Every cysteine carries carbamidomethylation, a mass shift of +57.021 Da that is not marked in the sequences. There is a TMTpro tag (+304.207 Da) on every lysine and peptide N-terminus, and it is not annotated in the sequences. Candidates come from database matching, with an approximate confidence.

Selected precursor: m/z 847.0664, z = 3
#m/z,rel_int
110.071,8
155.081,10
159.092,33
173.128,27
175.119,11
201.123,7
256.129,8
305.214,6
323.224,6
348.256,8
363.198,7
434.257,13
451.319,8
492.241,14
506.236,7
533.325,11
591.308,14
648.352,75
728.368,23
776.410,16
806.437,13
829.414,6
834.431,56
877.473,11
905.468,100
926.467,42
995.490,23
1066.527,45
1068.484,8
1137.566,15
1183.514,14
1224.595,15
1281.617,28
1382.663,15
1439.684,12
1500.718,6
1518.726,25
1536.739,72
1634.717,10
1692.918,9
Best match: EVDWAPGTGSAAS[Phospho]PTHVETSR
Certainty: 99%
Also possible: n/a
PTMs: phosphorylation on S13 | Elemental formula: C99[13C]7H165N28[15N]2O40P | Precursor mass error: +2.4 ppm | Matched intensity: 83% | Source protein: Amine oxidase (Maoa, A0A8I6AT92) | Position in protein: 23-43 | Protein's organism: Rattus norvegicus | Residues whose order the peaks leave open: P6-S13, T19-S20
Fragment matches: imm. H at 110.07; internal PG at 155.08; imm. W at 159.09; y1 at 175.12; internal PGT at 256.13; tag ion at 305.21; y3 at 363.20; b1 at 434.26; y4 at 492.24; b2 at 533.33; y5 at 591.31; b3 at 648.35; y6 at 728.37; a4 at 806.44; y7 at 829.41; b4 at 834.43; a5 at 877.47; b5 at 905.47; y8 at 926.47; y9-H3PO4 at 995.49; y10-H3PO4 at 1066.53; y11-H3PO4 at 1137.57; y12-H3PO4 at 1224.60; y13-H3PO4 at 1281.62; y14-H3PO4 at 1382.66; y15-H3PO4 at 1439.68; y16-H3PO4 at 1536.74; y16 at 1634.72

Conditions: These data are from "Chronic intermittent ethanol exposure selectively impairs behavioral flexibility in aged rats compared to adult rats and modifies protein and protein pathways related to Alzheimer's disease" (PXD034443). The sample was obtained from Rattus norvegicus. Sample details: material: hippocampus; time: aged (70 weeks old at start); extract: phosphopeptide enrichment; tmt mix: ethanol gavage and water gavage rats; fraction: 5. The sample was digested using trypsin. Instrument used: Q Exactive HF.